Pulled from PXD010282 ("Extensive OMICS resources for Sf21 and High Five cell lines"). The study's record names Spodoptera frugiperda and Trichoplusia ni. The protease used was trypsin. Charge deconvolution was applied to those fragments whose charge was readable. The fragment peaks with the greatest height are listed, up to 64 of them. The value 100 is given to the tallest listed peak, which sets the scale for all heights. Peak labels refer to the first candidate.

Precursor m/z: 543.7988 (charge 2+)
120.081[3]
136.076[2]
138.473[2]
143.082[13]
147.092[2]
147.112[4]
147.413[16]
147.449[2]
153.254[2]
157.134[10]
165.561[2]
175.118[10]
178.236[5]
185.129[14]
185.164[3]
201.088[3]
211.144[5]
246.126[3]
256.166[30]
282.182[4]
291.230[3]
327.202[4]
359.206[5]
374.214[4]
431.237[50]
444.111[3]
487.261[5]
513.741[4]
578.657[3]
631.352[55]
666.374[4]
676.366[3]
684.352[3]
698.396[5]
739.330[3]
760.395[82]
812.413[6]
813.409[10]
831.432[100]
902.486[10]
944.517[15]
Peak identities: 175.118 -> y1, 374.214 -> y4, 431.237 -> y5, 631.352 -> y7, 760.395 -> y8, 831.432 -> y9, 944.517 -> y10, 143.082 -> b2, 256.166 -> b3, 327.202 -> b4, 157.134 -> internal-AL-CO, 185.129 -> internal-AL, 201.088 -> internal-AE
Candidate: AALAESLGAAGR (prob. 99%)
PTMs: none
Elemental formula: C45H79N15O16
Precursor error: +0.1 ppm
Source protein: ubiquitinyl hydrolase 1 (LOC113498445, A0A7E5W0X4)
Protein positions: 403-414
Observed mass: 1085.583 Da
Stretches of unproven order: S6-L7, A9-G11